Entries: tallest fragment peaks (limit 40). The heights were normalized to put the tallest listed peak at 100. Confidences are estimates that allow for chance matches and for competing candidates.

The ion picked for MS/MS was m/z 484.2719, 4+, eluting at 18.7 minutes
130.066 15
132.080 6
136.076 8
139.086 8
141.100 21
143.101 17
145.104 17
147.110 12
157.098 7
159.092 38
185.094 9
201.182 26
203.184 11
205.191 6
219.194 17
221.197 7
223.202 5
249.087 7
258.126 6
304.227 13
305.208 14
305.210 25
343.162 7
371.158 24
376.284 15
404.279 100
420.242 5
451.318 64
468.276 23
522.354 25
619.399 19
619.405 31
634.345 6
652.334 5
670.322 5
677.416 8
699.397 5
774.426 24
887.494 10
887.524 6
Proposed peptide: [iTRAQ8plex]-VPSGEIWAGNPAK[iTRAQ8plex] (firm)
PTMs: an iTRAQ 8-plex tag on the N-terminus and an iTRAQ 8-plex tag on K13; Calculated monoisotopic mass: 1933.0883 Da; Backbone bonds with an ion: 5 of 12; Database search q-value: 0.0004
Interpreted peaks:
y1: 451.318
y2: 522.354
y3: 619.405
b1: 404.279
b5: 774.426
a1: 376.284
internal-PSGEIW: 670.322
Imm-W: 159.092
cleaved tag: 305.210

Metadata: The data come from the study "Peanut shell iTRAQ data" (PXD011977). Material from Arachis hypogaea was analysed. Experimental condition: run type: fraction series; material: shell; extract: high-pH reversed-phase peptide fraction; itraq channels: mixed treatment conditions. Cleavage enzyme: trypsin. Analysis was carried out on TripleTOF 5600.